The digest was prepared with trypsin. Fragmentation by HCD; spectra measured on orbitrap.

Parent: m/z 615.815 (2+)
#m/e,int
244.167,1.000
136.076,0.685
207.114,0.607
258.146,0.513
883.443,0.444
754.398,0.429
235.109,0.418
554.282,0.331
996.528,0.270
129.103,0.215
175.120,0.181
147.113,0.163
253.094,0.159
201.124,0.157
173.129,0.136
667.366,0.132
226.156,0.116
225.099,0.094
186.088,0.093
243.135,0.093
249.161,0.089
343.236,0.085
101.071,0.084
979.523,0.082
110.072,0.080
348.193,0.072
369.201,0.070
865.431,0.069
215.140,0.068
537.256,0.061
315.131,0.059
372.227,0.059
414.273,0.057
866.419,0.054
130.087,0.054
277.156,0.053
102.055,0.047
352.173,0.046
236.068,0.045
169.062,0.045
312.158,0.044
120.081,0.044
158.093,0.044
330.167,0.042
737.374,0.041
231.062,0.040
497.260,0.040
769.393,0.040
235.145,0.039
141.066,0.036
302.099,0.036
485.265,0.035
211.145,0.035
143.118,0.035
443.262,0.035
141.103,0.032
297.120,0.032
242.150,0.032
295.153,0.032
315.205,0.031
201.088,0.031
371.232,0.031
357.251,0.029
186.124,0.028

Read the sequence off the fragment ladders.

The precursor ion (m/z 615.815, charge 2+) has a neutral mass of 1229.615 Da.

Stepping through the y ions from the C-terminus, beginning from water plus a proton (19.018):
y1 175.120: +156.102 = R
y3 369.201: +194.081 = a gap consistent with G + H
y4 497.260: +128.059 = Q
y5 554.282: +57.022 = G
y6 667.366: +113.084 = L/I
y7 754.398: +87.032 = S
y8 883.443: +129.045 = E
y9 996.528: +113.085 = L/I
How far from the last y ion to MH+? 234.09 = a gap consistent with A + Y, or F + S, or H + P

The b series is read from the N-terminus and starts from a proton (1.007):
b2 235.109: +234.102 = a gap consistent with A + Y, or F + S, or H + P
b3 348.193: +113.084 = L/I

Combined: (234.102 Da)LESLGQ(194.081 Da)R. These steps give only the mass of each gap. I and L are not distinguished.

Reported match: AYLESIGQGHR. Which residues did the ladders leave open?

The gap of 234.102 is AY, calculated 234.100.
The gap of 194.081 is GH, calculated 194.080.
Total: 1229.615 Da calculated, 1229.615 Da from the precursor.

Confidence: 99%
Peak labels:
- y(1)+ +R, 175.120
- y(3)+ +GH, 369.201
- y(4)+ +Q, 497.260
- y(5)+ +G, 554.282
- y(6)+ +I, 667.366
- y(7)+ +S, 754.398
- y(8)+ +E, 883.443
- y(9)+ +L, 996.528
- b(2)+ +AY, 235.109
- b(3)+ +L, 348.193
- y(1)-NH3+, 158.093
- y(2)-NH3+, 295.153
- y(3)-NH3+, 352.173
- y(5)-NH3+, 537.256
- y(7)-NH3+, 737.374
- y(8)-H2O+, 865.431
- y(8)-NH3+, 866.419
- a(2)+, 207.114
- int. SI-CO, 173.129
- int. GQ, 186.088
- int. SI, 201.124
- int. LE-CO, 215.140
- int. LE, 243.135
- int. YL-CO, 249.161
- int. SIG, 258.146
- int. YL, 277.156
- int. LES-H2O, 312.158
- int. LES, 330.167
- imm(Q), 101.071
- imm(E), 102.055
- imm(H), 110.072
- imm(Y), 136.076